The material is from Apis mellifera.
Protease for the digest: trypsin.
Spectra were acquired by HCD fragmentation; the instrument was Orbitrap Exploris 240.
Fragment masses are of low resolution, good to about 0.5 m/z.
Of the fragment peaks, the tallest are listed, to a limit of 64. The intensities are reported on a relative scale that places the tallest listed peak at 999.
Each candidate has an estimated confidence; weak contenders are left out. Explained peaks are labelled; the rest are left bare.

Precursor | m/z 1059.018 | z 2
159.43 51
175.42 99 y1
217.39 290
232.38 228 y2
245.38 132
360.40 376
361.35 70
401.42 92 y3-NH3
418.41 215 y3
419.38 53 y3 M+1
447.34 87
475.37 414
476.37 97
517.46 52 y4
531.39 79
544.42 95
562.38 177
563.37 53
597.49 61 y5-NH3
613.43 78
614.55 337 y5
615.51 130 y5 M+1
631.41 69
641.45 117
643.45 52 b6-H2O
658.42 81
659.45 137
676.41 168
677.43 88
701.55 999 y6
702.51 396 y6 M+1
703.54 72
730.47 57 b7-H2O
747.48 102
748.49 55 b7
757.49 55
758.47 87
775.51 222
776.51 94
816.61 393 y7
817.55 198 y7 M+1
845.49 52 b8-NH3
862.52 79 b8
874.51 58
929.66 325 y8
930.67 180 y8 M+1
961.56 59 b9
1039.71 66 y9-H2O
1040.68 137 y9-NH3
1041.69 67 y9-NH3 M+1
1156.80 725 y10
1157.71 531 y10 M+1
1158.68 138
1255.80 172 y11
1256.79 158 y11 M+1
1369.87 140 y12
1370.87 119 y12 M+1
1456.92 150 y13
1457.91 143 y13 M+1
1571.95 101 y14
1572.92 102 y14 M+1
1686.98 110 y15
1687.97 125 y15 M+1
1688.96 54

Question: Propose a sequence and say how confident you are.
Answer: VSPFDDSNVVQIDSPVWGR 0.99

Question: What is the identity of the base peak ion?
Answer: That peak, m/z 701.55, is y6: the last 6 residues (SPVWGR), charge 1+.

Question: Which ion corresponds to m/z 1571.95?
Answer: Ion y14 is the peak at m/z 1571.95: the last 14 residues (DSNVVQIDSPVWGR), charge 1+.